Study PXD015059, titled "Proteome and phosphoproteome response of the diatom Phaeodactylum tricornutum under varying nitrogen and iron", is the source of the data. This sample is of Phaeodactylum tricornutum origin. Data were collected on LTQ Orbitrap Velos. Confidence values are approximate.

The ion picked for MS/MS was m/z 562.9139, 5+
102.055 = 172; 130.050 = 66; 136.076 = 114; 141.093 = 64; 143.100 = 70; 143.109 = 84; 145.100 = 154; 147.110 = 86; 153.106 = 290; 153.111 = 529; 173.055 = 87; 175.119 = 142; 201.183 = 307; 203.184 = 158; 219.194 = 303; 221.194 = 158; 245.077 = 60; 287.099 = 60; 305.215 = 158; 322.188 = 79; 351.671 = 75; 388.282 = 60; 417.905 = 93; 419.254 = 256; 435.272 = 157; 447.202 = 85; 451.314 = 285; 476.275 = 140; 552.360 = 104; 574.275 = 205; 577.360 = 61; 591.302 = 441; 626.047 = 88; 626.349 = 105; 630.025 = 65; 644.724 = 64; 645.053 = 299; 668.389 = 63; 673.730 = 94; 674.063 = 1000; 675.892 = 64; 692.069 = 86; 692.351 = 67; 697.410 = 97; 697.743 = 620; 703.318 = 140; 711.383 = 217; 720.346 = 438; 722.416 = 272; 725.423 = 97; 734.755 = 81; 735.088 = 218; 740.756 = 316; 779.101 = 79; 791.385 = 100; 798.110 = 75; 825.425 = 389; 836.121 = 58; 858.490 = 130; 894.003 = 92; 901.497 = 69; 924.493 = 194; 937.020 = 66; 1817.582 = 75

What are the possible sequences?
(+304.21)-NGDEASGK(+304.21)SK(+304.21)VNFEIFR, probability 99%

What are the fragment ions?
[(102.055, "imm. E"), (173.055, "internal GD"), (175.119, "y1"), (245.077, "internal DE"), (305.215, "whole tag"), (322.188, "y2"), (419.254, "b1"), (435.272, "y3"), (476.275, "b2"), (574.275, "b3-NH3"), (577.360, "internal SGK(+304.21)"), (591.302, "b3"), (626.047, "y10(3+)"), (645.053, "y11(3+)"), (674.063, "y12(3+)"), (692.351, "a4"), (697.743, "y13(3+)"), (703.318, "b4-NH3"), (711.383, "y5"), (720.346, "b4"), (722.416, "y9(2+)"), (740.756, "y14(3+)"), (779.101, "y15(3+)"), (791.385, "b5"), (798.110, "y16(3+)"), (825.425, "y6"), (924.493, "y7")]

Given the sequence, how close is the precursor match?
A theoretical m/z of 562.9171 puts the error at -5.7 ppm.

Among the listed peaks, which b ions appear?
b1, b2, b3, b4 and b5.

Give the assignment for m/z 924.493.
The signal at m/z 924.493 corresponds to y7, namely the last 7 residues (VNFEIFR), charge 1+.